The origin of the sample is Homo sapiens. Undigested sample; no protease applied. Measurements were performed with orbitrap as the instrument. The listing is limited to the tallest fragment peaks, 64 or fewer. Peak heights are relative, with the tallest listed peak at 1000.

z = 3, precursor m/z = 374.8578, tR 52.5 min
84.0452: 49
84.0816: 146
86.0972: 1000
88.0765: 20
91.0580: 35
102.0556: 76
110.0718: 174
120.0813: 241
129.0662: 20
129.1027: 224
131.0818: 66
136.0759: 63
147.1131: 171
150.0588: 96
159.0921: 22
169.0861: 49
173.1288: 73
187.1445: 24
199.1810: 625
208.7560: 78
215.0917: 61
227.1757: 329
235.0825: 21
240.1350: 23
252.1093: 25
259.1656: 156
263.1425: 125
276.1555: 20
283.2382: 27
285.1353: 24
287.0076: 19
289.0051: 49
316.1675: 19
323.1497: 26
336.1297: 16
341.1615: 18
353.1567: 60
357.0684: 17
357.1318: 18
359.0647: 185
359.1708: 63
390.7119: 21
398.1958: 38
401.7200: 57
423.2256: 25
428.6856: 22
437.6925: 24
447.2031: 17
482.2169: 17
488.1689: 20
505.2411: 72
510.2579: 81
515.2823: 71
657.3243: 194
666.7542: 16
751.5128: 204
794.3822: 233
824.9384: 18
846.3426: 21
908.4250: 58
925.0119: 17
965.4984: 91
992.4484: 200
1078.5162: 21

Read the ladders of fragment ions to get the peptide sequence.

The precursor ion at m/z 374.8578 carries charge 3+, so its neutral mass is 1121.552 Da.

y ions, from the C-terminus, starting at water plus a proton (19.018):
y1 147.1131: +128.0953 = K
y2 276.1555: +129.0424 = E
y3 423.2256: +147.0701 = F
y4 510.2579: +87.0323 = S
y5 657.3243: +147.0664 = F
y6 794.3822: +137.0579 = H
y7 908.4250: +114.0428 = N
Between the last y ion and the whole peptide (MH+): 214.13 = a gap, perhaps L/I + T

That gives (214.13 Da)NHFSFEK; these steps do not settle the rest.

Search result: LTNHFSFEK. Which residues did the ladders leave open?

214.13 = LT (calculated 214.132)
Calculated mass 1121.551 Da; observed 1121.552 Da.

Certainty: high
Fragment matches:
Imm-E-H2O: 84.05
Imm-K-NH3: 84.08
Imm-L/I: 86.10
Imm-E: 102.06
Imm-H: 110.07
Imm-F: 120.08
y1-H2O: 129.10
y1: 147.11
a2: 187.14
int. NH: 252.11
y2: 276.16
int. HF: 285.14
int. TNH: 353.16
y3: 423.23
y8²⁺: 505.24
y4: 510.26
y5: 657.32
y6: 794.38
y7: 908.43
y8-NH3: 992.45